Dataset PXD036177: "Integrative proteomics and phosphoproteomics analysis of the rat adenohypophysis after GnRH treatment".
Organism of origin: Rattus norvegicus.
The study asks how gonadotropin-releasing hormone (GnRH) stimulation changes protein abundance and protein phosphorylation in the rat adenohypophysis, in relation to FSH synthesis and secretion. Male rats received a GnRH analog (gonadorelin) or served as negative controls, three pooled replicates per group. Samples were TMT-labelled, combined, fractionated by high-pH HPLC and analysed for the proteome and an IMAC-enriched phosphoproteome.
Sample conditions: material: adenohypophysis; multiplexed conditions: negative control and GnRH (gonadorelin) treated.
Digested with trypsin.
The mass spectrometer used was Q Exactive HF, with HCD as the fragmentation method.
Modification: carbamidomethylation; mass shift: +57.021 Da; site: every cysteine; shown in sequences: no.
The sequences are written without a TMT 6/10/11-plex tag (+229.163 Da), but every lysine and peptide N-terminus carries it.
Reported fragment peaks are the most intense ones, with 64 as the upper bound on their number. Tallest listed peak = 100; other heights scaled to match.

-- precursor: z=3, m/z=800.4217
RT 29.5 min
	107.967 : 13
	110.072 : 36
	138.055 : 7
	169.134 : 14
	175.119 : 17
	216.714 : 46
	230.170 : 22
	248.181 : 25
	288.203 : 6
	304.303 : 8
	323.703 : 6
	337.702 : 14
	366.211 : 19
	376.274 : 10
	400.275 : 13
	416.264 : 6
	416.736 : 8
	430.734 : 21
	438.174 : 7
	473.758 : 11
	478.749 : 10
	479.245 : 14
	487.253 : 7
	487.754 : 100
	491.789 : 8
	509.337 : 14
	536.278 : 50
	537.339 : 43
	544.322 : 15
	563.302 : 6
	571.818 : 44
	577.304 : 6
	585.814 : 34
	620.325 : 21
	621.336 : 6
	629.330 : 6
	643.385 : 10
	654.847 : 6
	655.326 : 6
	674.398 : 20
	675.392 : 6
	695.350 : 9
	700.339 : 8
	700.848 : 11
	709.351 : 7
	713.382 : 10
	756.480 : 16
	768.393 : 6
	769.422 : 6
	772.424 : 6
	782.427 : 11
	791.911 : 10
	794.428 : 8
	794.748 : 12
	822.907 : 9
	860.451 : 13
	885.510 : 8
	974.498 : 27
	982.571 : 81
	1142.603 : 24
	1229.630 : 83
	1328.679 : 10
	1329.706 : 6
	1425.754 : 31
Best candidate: VAHHGENPVSCPELVQQLR, 99%
Molecular formula: C100[13C]4H168N31[15N]O31S | Calculated mass: 2398.2379 Da | Share of listed intensity explained: 74% | Backbone bonds with an ion: 17 of 18 | Residues the ladder does not order: V1-A2
Marked peaks: 175.119 -> y1; 288.203 -> y2; 416.264 -> y3; 544.322 -> y4; 643.385 -> y5; 756.480 -> y6; 885.510 -> y7; 982.571 -> y8; 491.789 -> y8^2; 1142.603 -> y9; 1229.630 -> y10; 1328.679 -> y11; 1425.754 -> y12; 713.382 -> y12^2; 400.275 -> b2; 537.339 -> b3; 674.398 -> b4; 337.702 -> b4^2; 366.211 -> b5^2; 860.451 -> b6; 430.734 -> b6^2; 974.498 -> b7; 487.754 -> b7^2; 536.278 -> b8^2; 585.814 -> b9^2; 629.330 -> b10^2; 709.351 -> b11^2; 478.749 -> b7-H2O^2; 479.245 -> b7-NH3^2; 577.304 -> b9-NH3^2; 620.325 -> b10-H2O^2; 700.339 -> b11-H2O^2; 509.337 -> a3; 794.428 -> prec-H2O^3; 794.748 -> prec-NH3^3; 438.174 -> HGEN internal; 110.072 -> immonium H; 230.170 -> cleaved tag